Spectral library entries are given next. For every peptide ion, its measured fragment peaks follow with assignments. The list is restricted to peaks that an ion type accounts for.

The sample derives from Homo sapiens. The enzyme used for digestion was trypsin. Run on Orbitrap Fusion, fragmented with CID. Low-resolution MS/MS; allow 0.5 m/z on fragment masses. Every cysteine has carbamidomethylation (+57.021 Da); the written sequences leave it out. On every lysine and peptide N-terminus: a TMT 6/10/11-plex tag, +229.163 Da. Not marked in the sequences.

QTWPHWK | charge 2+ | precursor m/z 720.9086
330.15:4 <a1+>
358.14:13 <b1+>
376.21:23 <y1+>
459.18:19 <b2+>
562.28:40 <y2+>
617.28:15 <a3+>
627.29:17 <b3-H2O+>
645.29:51 <b3+>
711.94:44 <prec-H2O++>
796.40:100 <y4+>
797.43:8 <y4+ isotope>
879.36:25 <b5+>
880.36:5 <b5+ isotope>
982.47:11 <y5+>
1037.45:5 <a6+>
1065.40:19 <b6+>
1083.46:27 <y6+>
1084.50:7 <y6+ isotope>
Confidence in the match: 99%

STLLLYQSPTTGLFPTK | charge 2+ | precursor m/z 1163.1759
531.31:17 <b3+>
574.32:47 <y3+>
644.30:43 <b4+>
721.31:19 <y4+>
757.49:57 <b5+>
891.46:18 <y6+>
920.47:62 <b6+>
1048.57:71 <b7+>
1118.51:20 <b8-NH3+>
1135.60:66 <b8+>
1190.58:100 <y9+>
1191.67:16 <y9+ isotope>
1232.77:39 <b9+>
1277.64:87 <y10+>
1388.72:15 <y11-NH3+>
1405.72:31 <y11+>
1434.73:17 <b11+>
1568.77:67 <y12+>
1604.81:16 <b13+>
1681.83:29 <y13+>
1751.88:47 <b14+>
1794.95:21 <y14+>
Confidence in the match: 99%

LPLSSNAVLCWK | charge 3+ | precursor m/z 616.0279
343.27:7 <b1+>
361.86:23 <y3++>
376.24:67 <y1+>
377.24:17 <y1+ isotope>
418.44:31 <y4++>
456.88:46 <b7++>
506.53:100 <b8++>
553.33:7 <b3+>
562.52:95 <b9++ or y2+>
610.25:18 <prec-H2O+++>
633.88:8 <b10-H2O++>
643.36:53 <b10++>
722.32:50 <y3+>
723.34:31 <y3+ isotope>
735.77:8 <b11++>
835.40:27 <y4+>
912.51:10 <b7+>
913.58:7 <b7+ isotope>
1011.52:18 <b8+>
1124.59:6 <b9+>
Confidence in the match: 99%

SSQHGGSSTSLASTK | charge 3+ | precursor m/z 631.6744
376.21:16 <y1+>
435.65:10 <b7++>
477.29:23 <y2+>
564.28:87 <y3+>
573.31:20 <b10++>
617.37:9 <y4-H2O+>
625.60:33 <prec-H2O+++>
635.28:37 <y4+>
636.10:5 <y4+ isotope>
665.27:100 <b12++>
699.93:13 <b13-H2O++>
708.81:25 <b13++>
759.38:4 <b14++>
835.44:17 <y6+>
Confidence in the match: 99%

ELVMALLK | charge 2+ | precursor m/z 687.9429
331.12:17 <a1+>
359.15:44 <b1+>
376.24:71 <y1+>
444.27:11 <a2+>
472.29:62 <b2+>
489.32:58 <y2+>
543.33:10 <a3+>
571.30:89 <b3+>
572.17:8 <b3+ isotope>
602.38:45 <y3+>
673.42:59 <y4+>
678.94:27 <prec-H2O++>
702.36:45 <b4+>
703.29:15 <b4+ isotope>
773.35:66 <b5+>
774.26:5 <b5+ isotope>
804.48:100 <y5+>
805.41:12 <y5+ isotope>
886.47:73 <b6+>
887.40:11 <b6+ isotope>
903.56:52 <y6+>
999.58:44 <b7+>
1016.63:47 <y7+>
1017.66:9 <y7+ isotope>
Confidence in the match: 99%